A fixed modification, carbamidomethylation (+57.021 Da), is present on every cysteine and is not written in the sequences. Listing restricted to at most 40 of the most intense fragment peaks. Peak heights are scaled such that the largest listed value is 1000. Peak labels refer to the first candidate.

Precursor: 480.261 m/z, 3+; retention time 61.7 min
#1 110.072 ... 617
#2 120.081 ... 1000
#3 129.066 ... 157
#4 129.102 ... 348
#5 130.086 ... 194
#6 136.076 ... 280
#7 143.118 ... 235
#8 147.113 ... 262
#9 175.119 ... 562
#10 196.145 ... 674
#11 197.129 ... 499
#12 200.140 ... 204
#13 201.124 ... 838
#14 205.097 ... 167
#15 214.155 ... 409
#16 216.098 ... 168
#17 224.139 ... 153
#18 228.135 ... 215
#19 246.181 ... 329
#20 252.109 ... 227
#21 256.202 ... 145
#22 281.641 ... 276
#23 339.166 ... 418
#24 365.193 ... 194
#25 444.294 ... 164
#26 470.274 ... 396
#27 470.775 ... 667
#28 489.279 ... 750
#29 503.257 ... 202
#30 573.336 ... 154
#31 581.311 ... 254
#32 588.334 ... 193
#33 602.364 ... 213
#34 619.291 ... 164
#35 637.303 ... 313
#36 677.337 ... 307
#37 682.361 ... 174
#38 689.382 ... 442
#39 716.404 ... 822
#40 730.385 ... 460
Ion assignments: 147.113 y1, 246.181 y2, 588.334 y5, 689.382 y6, 252.109 b2, 365.193 b3, 637.303 b6, 129.102 y1-H2O, 130.086 y1-NH3, 281.641 b5-H2O++, 619.291 b6-H2O, 110.072 imm H
Top candidate: HNINTGLTNIDVK (very high)
Chemical formula: C61H103N19O21
Explained intensity: 25%
Protein: Choline/ethanolamine transporter FLVCR1 (Flvcr1, B2RXV4)
Position in protein: 524-536
Species: Mus musculus

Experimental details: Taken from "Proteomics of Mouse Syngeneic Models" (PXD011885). Species sampled: Mus musculus. Sample conditions: strain: 4T1; tumor type: breast cancer; extract: membrane-enriched fraction. The digestion used trypsin. Instrument used: Q Exactive. Fragmentation used: HCD.